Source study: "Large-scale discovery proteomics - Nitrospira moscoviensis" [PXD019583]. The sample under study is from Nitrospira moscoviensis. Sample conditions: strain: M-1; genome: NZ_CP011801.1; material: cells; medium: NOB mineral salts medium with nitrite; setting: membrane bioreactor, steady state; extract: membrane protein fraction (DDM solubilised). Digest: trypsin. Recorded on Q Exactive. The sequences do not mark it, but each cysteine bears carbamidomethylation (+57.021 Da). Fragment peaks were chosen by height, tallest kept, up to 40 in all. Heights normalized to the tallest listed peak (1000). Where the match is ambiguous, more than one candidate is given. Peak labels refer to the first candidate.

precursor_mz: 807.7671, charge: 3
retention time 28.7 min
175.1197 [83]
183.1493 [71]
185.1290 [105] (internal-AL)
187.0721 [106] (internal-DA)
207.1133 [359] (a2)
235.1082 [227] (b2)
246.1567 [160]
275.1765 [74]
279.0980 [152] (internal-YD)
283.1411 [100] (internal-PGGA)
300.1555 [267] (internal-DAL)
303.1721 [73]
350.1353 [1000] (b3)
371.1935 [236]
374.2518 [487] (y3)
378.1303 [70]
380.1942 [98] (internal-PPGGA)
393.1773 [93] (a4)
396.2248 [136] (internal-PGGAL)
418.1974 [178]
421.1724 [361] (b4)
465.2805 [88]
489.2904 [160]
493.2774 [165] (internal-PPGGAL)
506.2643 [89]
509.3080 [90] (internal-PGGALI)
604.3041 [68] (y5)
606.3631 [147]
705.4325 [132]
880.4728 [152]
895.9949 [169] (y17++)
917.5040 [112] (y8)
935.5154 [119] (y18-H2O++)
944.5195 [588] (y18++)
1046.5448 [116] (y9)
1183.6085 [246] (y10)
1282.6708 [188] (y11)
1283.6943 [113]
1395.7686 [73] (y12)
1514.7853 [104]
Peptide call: AYDALPPGGALIVHESLIDDARK
Confidence in the match: 0.99
Modified residues: none
Calculated mass: 2420.2700 Da
Bonds covered: 12 of 22
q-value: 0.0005
Residues whose order the peaks leave open: A1-Y2, P7-L11, S16-I18, A21-K23